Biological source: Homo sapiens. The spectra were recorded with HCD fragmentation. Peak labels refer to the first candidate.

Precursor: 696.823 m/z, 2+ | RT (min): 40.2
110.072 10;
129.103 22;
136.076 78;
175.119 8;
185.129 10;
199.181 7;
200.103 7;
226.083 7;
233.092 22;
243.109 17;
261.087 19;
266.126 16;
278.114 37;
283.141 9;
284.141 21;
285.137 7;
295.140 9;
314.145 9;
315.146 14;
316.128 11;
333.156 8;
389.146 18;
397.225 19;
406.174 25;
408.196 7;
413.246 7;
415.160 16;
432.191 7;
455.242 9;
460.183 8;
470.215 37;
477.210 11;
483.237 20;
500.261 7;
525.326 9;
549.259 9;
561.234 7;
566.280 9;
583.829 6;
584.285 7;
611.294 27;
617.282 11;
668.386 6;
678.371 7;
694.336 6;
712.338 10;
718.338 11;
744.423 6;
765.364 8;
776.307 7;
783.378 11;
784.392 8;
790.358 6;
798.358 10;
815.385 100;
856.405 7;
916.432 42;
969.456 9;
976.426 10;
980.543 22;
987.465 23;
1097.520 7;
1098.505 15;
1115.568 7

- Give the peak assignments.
  333.16 y2 +QW; 470.22 y3 +H; 617.28 y4 +F; 718.34 y5 +T; 815.39 y6 +P; 408.20 y6++; 916.43 y7 +T; 987.47 y8 +A; 278.11 b2 +YN; 406.17 b3 +Q; 477.21 b4 +A; 315.15 y2-H2O; 316.13 y2-NH3; 798.36 y6-NH3; 969.46 y8-H2O; 1097.52 y9-H2O; 1098.51 y9-NH3; 549.26 y9-H2O++; 261.09 b2-NH3; 389.15 b3-NH3; 460.18 b4-NH3; 561.23 b5-NH3; 200.10 int(QA); 243.11 int(NQ); 266.13 int(HQ); 285.14 int(FH); 314.15 int(NQA); 483.24 int(PTFH); 611.29 int(PTFHQ); 110.07 imm(H); 136.08 imm(Y)

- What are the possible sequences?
  1. YNQATPTFHQW, probability 0.99

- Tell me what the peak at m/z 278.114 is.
  m/z 278.114 corresponds to b2, i.e. the first 2 residues (YN), charge 1+.

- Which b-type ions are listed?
  b2, b3 and b4.